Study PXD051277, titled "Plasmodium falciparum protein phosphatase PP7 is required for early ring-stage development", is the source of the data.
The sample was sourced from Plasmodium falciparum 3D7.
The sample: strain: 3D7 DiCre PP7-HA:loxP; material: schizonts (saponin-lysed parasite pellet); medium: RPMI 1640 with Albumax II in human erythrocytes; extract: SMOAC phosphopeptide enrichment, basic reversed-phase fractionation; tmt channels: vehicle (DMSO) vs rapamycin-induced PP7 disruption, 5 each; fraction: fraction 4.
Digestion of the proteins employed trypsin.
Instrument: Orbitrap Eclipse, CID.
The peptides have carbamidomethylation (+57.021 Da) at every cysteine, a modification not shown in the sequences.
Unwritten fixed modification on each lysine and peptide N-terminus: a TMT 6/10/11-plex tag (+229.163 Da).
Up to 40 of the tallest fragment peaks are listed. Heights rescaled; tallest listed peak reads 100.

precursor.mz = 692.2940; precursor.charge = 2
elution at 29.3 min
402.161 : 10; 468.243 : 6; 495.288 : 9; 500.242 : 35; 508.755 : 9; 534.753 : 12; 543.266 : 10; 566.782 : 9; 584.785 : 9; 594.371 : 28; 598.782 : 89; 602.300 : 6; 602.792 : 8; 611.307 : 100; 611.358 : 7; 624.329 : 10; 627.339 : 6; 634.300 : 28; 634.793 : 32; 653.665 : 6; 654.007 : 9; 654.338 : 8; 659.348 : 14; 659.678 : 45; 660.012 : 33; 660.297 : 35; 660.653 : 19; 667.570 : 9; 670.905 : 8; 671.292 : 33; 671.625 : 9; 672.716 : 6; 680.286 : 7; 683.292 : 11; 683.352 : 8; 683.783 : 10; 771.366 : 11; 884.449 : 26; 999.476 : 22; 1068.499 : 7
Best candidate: QHEM(+15.99)LDS(+79.97)QA - secure
Monoisotopic mass: 1382.5740 Da; Error: -0.4 ppm; Backbone bonds with an ion: 5 of 8; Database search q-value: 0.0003; Protein: Glideosome-associated protein 40, putative (PF3D7_0515700, Q8I3V1); Organism: Plasmodium falciparum; Observed mass: 1382.573 Da; Order not fixed by the main ion series: Q1-H2, S7-A9
Annotation:
598.782 → b8-H3PO4 2+
660.297 → precursor-CH4SO 2+
500.242 → b6 2+
884.449 → b5
999.476 → b6
534.753 → b7-H3PO4 2+
771.366 → b4
683.292 → precursor-H2O 2+
683.783 → precursor-NH3 2+
624.329 → b3
402.161 → y4-H3PO4
495.288 → b2
1068.499 → b7-H3PO4